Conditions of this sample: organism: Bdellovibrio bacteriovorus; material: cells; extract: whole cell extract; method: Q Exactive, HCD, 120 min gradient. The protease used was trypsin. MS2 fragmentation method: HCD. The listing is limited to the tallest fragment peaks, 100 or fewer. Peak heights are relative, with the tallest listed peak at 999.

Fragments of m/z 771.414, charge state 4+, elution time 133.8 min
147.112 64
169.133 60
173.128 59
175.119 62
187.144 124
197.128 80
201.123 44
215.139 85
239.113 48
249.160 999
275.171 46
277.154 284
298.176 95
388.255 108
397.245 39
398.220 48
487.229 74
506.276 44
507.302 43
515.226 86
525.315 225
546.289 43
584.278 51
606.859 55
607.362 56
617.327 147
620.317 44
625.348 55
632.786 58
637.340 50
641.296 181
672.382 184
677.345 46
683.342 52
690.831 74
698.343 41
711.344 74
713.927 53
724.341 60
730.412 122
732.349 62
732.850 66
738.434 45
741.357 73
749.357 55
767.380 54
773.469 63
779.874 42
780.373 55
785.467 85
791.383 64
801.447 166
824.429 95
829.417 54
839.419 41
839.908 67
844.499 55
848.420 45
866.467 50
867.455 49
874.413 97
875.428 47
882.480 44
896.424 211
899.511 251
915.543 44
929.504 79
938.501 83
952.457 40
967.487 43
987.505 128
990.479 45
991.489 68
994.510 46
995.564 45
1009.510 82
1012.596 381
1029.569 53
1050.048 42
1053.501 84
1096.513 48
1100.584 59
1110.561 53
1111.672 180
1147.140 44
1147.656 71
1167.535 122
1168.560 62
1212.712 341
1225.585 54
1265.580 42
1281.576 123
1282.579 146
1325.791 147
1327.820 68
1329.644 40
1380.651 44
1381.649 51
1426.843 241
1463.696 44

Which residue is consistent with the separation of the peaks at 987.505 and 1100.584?
The spacing comes out at 113.079. That corresponds to leucine or isoleucine (L/I), residue mass 113.084.

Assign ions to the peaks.
y1 (147.112) | internal PV-CO (169.133) | internal VT-CO (173.128) | internal TL-CO (187.144) | internal PV (197.128) | internal VT (201.123) | internal TL (215.139) | internal TH (239.113) | a2 (249.160) | y2 (275.171) | b2 (277.154) | y3 (388.255) | internal LFH (398.220) | y4-H2O (507.302) | internal FETH (515.226) | y4 (525.315) | y10++ (606.859) | y10++ isotope (607.362) | y5 (672.382) | y12++ (713.927) | y6 (785.467) | b6 (791.383) | y7-NH3 (882.480) | y7 (899.511) | b8 (987.505) | y8-NH3 (995.564) | y8 (1012.596) | b9 (1100.584) | y9 (1111.672) | y10 (1212.712) | y11 (1325.791) | b11 (1329.644) | y12 (1426.843)

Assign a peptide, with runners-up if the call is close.
YLFETHPVINDNNVTLTVLNLFHLQK
Confidence in the match: firm

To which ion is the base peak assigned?
The ion a2 gives the peak at m/z 249.160; it corresponds to the first 2 residues (YL), charge 1+, minus CO.

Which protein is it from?
PilZ domain-containing protein (Bd2880, Q6MJA1, Bdellovibrio bacteriovorus), residues 83 to 108.

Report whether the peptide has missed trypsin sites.
Missed sites: 0.

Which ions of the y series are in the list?
y1, y2, y3, y4, y5, y6, y7, y8, y9, y10, y11 and y12.